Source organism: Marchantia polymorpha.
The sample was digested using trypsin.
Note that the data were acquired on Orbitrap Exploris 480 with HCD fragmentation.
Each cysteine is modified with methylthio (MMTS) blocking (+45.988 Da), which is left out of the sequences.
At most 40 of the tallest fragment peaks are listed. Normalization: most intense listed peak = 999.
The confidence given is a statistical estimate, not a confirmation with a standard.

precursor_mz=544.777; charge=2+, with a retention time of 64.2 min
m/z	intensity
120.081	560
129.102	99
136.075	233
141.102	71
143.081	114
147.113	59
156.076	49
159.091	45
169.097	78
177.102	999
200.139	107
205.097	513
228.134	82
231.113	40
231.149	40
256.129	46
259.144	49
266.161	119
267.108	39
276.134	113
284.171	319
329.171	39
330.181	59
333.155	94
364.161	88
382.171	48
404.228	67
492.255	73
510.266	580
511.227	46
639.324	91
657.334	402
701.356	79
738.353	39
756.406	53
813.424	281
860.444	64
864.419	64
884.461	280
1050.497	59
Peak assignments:
147.11 y1 +K
284.17 y2 +H
510.27 y4 +PE
657.33 y5 +F
329.17 y5^2+
756.41 y6 +V
813.42 y7 +G
884.46 y8 +A
205.10 b2 +GF
276.13 b3 +A
333.16 b4 +G
129.10 y1-18
266.16 y2-18
492.26 y4-18
639.32 y5-18
177.10 a2
228.13 AGV internal
267.11 EH internal
364.16 PEH internal
511.23 FPEH internal
120.08 Imm-F
Sequence: GFAGVFPEHK
Confidence: 99%
Modifications: none | Formula: C52H73N13O13 | Intensity explained: 78% | Backbone bonds with an ion: 7 of 9 | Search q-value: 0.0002 | Neutral mass: 1087.539 Da | Peptide ends: one end was not made by the enzyme | Residues whose order the peaks leave open: G1-F2, P7-E8